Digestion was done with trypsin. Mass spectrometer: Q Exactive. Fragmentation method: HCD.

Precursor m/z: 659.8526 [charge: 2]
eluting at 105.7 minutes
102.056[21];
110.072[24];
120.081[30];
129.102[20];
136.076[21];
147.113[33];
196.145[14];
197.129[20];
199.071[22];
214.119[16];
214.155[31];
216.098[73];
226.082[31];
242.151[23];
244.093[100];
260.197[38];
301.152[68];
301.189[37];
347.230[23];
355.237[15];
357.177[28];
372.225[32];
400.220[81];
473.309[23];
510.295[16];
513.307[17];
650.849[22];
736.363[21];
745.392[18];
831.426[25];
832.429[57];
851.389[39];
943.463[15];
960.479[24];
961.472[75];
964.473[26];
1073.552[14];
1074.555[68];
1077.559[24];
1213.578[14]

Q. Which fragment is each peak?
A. y1 +K at 147.11, y3 +PG at 301.19, y7 at 736.36, y8 +D at 851.39, y9 +L at 964.47, y10 +L at 1077.56, b2 +QL at 242.15, b3 +L at 355.24, y1-H2O at 129.10, a2 at 214.16, p-H2O++ at 650.85, immonium Y at 136.08

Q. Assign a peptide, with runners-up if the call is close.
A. QLLLDYANSPGK - very high, 99%

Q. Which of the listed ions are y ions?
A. y1, y3, y7, y8, y9 and y10.

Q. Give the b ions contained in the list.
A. b2 and b3.

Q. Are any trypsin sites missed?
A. None were missed.

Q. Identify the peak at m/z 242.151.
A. Assignment for m/z 242.151: b2, i.e. the first 2 residues (QL), charge 1+.